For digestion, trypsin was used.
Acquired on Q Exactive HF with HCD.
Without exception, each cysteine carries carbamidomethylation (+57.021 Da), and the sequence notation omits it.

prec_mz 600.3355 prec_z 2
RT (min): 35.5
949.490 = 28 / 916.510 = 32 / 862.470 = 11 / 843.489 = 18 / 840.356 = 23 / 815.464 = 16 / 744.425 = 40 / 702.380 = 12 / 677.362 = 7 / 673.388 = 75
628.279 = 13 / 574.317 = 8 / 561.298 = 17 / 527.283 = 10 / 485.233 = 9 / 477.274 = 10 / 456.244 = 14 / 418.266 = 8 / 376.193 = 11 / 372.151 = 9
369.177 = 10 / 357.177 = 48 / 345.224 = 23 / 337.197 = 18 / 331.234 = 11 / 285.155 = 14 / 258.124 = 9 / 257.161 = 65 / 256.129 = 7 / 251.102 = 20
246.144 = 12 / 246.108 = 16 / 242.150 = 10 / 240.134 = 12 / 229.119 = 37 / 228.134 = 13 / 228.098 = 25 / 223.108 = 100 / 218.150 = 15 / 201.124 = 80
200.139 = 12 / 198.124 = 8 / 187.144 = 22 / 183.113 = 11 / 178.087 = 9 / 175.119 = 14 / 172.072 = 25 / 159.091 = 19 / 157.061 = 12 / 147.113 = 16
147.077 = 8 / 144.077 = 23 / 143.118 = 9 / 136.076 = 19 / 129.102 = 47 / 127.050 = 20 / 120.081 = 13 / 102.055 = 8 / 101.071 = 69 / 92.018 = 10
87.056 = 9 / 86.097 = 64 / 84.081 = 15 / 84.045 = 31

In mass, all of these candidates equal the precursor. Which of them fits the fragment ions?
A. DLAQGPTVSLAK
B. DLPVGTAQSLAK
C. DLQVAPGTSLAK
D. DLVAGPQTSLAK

The peptide is DLQVAPGTSLAK (C).

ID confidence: very high
Explained peaks: 147.113 is y1; 218.150 is y2; 331.234 is y3; 418.266 is y4; 673.388 is y7; 337.197 is y7^2; 744.425 is y8; 843.489 is y9; 229.119 is b2; 357.177 is b3; 456.244 is b4; 527.283 is b5; 129.102 is y1-H2O; 200.139 is y2-H2O; 477.274 is y10-H2O^2; 201.124 is a2; 228.098 is internal GTS-H2O; 246.108 is internal GTS; 256.129 is internal PGT; 84.045 is immonium Q-NH3; 84.081 is immonium K-NH3; 86.097 is immonium L/I; 101.071 is immonium Q